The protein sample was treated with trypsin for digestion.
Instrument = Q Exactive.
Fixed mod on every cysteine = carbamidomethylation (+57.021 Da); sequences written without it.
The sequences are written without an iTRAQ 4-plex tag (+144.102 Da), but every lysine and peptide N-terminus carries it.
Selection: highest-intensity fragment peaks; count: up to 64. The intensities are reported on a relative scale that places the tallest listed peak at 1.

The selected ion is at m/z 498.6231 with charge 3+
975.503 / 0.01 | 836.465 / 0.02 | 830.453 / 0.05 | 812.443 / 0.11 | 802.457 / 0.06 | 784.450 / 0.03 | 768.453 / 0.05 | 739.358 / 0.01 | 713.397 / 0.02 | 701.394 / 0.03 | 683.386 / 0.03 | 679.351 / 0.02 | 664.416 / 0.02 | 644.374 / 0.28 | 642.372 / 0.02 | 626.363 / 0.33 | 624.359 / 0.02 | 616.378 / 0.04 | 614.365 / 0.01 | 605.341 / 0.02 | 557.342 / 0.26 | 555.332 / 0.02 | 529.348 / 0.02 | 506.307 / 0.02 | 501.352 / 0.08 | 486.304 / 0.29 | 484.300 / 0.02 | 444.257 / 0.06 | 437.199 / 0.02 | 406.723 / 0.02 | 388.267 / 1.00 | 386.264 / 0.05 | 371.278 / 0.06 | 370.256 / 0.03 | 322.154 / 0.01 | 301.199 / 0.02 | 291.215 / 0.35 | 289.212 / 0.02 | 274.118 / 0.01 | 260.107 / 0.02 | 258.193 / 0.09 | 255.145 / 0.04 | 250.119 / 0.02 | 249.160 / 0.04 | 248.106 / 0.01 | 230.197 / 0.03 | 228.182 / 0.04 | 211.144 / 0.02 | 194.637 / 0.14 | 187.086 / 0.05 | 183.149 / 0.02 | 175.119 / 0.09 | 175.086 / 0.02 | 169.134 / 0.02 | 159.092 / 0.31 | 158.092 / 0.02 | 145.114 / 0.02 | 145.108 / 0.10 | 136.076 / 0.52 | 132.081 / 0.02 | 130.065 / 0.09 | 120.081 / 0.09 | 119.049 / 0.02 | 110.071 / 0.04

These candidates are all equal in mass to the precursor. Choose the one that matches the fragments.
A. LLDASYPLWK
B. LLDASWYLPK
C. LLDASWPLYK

The answer is LLDASWYLPK, option B. Looking at matched b and y ions, we get 6 for A, 11 for B and 8 for C.

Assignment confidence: 99%
Annotation:
136.076: Y immonium
145.108: whole tag
159.092: W immonium
183.149: LP-CO internal
194.637: y2++
211.144: LP internal
230.197: a1
258.193: b1
274.118: SW internal
291.215: y1
370.256: y2-H2O
371.278: b2
388.267: y2
486.304: b3
501.352: y3
529.348: a4
557.342: b4
616.378: a5
626.363: b5-H2O
644.374: b5
664.416: y4
802.457: a6
812.443: b6-H2O
830.453: b6
975.503: b7-H2O